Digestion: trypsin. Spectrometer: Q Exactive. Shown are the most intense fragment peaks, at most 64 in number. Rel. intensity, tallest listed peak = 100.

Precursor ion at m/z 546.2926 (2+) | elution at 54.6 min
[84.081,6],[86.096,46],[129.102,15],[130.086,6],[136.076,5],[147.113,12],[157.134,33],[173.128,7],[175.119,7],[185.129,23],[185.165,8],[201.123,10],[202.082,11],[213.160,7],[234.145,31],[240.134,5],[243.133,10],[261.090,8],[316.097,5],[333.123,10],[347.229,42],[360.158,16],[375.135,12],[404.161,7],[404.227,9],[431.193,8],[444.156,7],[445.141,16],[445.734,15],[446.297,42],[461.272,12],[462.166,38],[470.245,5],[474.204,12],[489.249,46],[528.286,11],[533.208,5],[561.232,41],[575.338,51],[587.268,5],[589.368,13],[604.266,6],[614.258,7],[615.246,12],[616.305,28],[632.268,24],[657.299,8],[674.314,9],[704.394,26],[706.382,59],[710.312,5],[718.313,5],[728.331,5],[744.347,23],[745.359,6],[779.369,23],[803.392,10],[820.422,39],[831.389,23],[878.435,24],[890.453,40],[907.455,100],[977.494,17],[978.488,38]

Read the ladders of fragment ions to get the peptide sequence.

The precursor is at m/z 546.2926, its charge is 2+, and its neutral mass is 1090.571 Da.

y series from the C-terminal end, starting value H2O + H+ (19.018):
y1 147.113: +128.095 = K
y2 234.145: +87.032 = S
y3 347.229: +113.084 = L/I
y4 446.297: +99.068 = V
y5 575.338: +129.041 = E
y6 706.382: +131.044 = M
y7 820.422: +114.040 = N
y8 907.455: +87.033 = S
y9 978.488: +71.033 = A
Whole peptide (MH+) minus the last y ion: 113.09 = L/I

b ladder from the N-terminus, baseline proton = 1.007:
b2 185.129: +184.122 = a gap that could be A + L/I
b 745.359: +560.230 = a gap (residues unknown)
Step from the final b ion to the whole peptide (MH+ - H2O): 328.21 = a gap (residues unknown)

Calculated mass 1090.569 Da; matched peptide LASNMEVISK. The steps do not tell L from I, so the letters chosen there are not shown by the ladders.

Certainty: almost certain
Peaks accounted for:
84.08 → imm(K-17)
86.10 → imm(L/I)
129.10 → y1-18
130.09 → y1-17
147.11 → y1
157.13 → a2
173.13 → int. IS-28
185.13 → b2
185.17 → int. VI-28
201.12 → int. IS
202.08 → int. SN
213.16 → int. VI
234.15 → y2
261.09 → int. ME
333.12 → int. SNM
347.23 → y3
360.16 → int. MEV
375.14 → int. NME
404.16 → int. ASNM
446.30 → y4
462.17 → int. SNME
474.20 → int. NMEV
575.34 → y5
706.38 → y6
728.33 → b7-17
745.36 → b7
803.39 → y7-17
820.42 → y7
907.46 → y8
978.49 → y9